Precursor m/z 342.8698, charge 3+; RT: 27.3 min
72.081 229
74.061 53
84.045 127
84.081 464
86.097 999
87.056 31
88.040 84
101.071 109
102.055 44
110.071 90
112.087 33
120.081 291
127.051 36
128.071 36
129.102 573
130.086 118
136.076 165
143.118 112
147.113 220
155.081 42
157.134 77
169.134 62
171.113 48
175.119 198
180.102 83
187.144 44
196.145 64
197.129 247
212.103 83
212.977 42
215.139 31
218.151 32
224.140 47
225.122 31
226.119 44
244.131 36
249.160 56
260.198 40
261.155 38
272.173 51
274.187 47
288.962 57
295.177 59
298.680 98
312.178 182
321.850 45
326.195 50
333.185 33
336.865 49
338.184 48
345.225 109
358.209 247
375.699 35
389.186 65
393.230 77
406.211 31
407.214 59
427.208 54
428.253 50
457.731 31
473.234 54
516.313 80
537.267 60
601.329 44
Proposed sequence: QLALKDPNK
How sure: secure
Modifications: none | Formula: C45H79N13O14 | Error: +0.6 ppm | Matched intensity: 52% | Cleavages seen: 6 of 8 | Order not shown by the fragments: Q1-L2, A3-L4
Matched peaks: 147.113: y1 +K, 74.061: y1²⁺, 261.155: y2 +N, 358.209: y3 +P, 473.234: y4 +D, 601.329: y5 +K, 393.230: y7²⁺ +AL, 129.102: y1-H2O, 130.086: y1-NH3, 244.131: y2-NH3, 224.140: b2-H2O, 225.122: b2-NH3, 295.177: b3-H2O, 326.195: b6-H2O²⁺, 101.071: a1, 336.865: parent-H2O³⁺, 428.253: int(ALKD), 84.045: Q-NH3 immonium, 84.081: K-NH3 immonium, 86.097: L/I immonium, 87.056: N immonium, 88.040: D immonium

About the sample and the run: The sample was prepared from Bos taurus. Experimental condition: strain: German Holstein; material: kidney cortex and medulla; medium: total mixed ration, 15% crude protein. Cleavage enzyme: trypsin. Measurements were performed with Q Exactive HF as the instrument.